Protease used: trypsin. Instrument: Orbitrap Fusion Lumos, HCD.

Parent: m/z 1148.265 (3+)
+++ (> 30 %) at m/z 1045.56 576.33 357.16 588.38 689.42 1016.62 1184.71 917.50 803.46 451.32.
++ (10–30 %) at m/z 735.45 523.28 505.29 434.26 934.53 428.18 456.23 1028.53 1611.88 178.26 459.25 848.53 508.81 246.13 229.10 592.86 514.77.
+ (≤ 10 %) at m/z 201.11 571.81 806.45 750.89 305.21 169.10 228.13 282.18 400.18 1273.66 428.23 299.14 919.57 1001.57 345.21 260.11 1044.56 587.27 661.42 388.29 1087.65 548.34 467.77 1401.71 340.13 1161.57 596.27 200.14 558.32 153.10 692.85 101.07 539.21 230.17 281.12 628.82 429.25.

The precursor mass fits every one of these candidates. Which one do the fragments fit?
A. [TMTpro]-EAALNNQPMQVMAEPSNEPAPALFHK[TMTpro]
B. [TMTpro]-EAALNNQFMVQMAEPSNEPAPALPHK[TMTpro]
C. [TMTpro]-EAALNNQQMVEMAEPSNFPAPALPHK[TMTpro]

Best fit: A
b and y ions matched: 21 for A, 9 for B and 9 for C.

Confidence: 99%
Assigned peaks: 451.32 y1+, 588.38 y2+, 735.45 y3+, 848.53 y4+, 919.57 y5+, 1016.62 y6+, 508.81 y6++, 1087.65 y7+, 1184.71 y8+, 592.86 y8++, 1611.88 y12+, 806.45 y12++, 434.26 b1+, 505.29 b2+, 576.33 b3+, 689.42 b4+, 803.46 b5+, 917.50 b6+, 1045.56 b7+, 1273.66 b9+, 1401.71 b10+, 558.32 b3-H2O+, 1028.53 b7-NH3+, 548.34 a3+, 661.42 a4+, 169.10 internal PA, 200.14 internal LN-CO, 201.11 internal PM-CO, 228.13 internal LN, 229.10 internal PM, 260.11 internal MQ, 281.12 internal PSN-H2O, 282.18 internal PAL, 299.14 internal PSN, 357.16 internal QPM, 428.18 internal EPSN, 429.25 internal PALF, 456.23 internal PMQV, 587.27 internal PMQVM, 596.27 internal PSNEPA, 101.07 imm. Q, 305.21 tag ion